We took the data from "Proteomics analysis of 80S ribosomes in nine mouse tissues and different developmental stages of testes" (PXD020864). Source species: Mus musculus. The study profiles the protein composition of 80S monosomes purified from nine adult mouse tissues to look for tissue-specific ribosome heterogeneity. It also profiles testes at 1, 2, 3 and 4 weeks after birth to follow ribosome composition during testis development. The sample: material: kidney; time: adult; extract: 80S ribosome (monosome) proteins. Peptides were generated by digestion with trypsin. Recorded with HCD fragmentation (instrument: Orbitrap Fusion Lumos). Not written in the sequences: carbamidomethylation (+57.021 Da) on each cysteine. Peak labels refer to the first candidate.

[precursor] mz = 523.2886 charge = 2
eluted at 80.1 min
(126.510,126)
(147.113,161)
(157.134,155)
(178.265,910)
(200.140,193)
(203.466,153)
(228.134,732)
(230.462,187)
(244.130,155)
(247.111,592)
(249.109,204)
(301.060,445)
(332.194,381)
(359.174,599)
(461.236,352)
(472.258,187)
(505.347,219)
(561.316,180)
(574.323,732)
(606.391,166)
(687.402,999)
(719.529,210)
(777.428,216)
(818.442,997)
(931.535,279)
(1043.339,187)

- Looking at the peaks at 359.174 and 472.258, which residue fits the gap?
  Taking the difference yields 113.084, in agreement with leucine or isoleucine (L/I), residue mass 113.084.

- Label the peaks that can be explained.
  147.113 -> y1 +K, 332.194 -> y3 +GQ, 461.236 -> y4 +E, 574.323 -> y5 +L, 687.402 -> y6 +L, 818.442 -> y7 +M, 931.535 -> y8 +I, 228.134 -> b2 +[+43.0058]-AI, 359.174 -> b3 +M, 472.258 -> b4 +L, 200.140 -> a2

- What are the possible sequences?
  {"[+43.0058]-AIMLLEGQK": "probable"}

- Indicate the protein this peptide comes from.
  Epimerase family protein SDR39U1 (Sdr39u1, Q5M8N4), residues 258 to 266.

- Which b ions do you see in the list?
  b2, b3 and b4.

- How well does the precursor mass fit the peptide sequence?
  Taking 523.2892 as the calculated m/z, the error equals -1.1 ppm.

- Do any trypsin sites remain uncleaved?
  Zero.